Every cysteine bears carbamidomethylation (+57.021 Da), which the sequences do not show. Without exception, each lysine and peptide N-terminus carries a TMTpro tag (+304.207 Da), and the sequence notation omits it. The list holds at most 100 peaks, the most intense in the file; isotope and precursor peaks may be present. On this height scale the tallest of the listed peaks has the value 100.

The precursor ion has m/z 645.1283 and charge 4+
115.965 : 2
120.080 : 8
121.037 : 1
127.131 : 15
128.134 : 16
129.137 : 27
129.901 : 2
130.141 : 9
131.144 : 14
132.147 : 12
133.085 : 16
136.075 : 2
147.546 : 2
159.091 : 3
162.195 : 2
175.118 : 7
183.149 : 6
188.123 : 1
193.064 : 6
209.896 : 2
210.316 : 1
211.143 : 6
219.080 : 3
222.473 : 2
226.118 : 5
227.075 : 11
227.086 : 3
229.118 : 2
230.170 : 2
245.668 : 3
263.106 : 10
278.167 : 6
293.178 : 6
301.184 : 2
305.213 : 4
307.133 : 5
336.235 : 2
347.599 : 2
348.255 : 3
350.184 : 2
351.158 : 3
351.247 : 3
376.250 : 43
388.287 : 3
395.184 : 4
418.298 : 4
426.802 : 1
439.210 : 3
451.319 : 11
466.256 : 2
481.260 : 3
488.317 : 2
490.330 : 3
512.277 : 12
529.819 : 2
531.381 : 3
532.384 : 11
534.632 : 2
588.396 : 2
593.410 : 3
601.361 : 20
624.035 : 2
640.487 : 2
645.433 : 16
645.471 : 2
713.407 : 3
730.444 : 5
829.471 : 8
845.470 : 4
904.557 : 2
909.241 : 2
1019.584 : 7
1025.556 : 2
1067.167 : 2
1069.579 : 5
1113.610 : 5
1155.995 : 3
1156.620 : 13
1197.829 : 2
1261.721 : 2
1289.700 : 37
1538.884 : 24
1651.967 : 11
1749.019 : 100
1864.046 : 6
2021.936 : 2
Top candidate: APQIDPILLRPVDDLELTVR
Posterior probability: 99%
Theoretical neutral mass: 2576.4862 Da; Error: -0.8 ppm; Share of listed intensity explained: 58%; Bond coverage: 13 of 19; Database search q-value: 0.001; Order taken from the database: P2-Q3, L9-R10, P11-D13, L15-E16, T18-V19
Peak assignments: 1749.019: y15; 376.250: b1; 129.137: reporter; 1538.884: y13; 601.361: b3; 128.134: reporter; 127.131: reporter; 131.144: reporter; 1156.620: y10; 132.147: reporter; 1651.967: y14; 130.141: reporter; 829.471: b5; 175.118: y1; 211.143: PI internal; 1864.046: y16; 183.149: PI-CO internal; 730.444: y6; 226.118: PQ internal; 305.213: tag ion; 845.470: y7; 593.410: PILLR internal; 348.255: a1; 713.407: y12++; 488.317: y4; 229.118: ID internal; 188.123: y3++

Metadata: The protease used was trypsin. What were the spectra measured on? Orbitrap Exploris 480. Charge deconvolution was applied to those fragments whose charge was readable.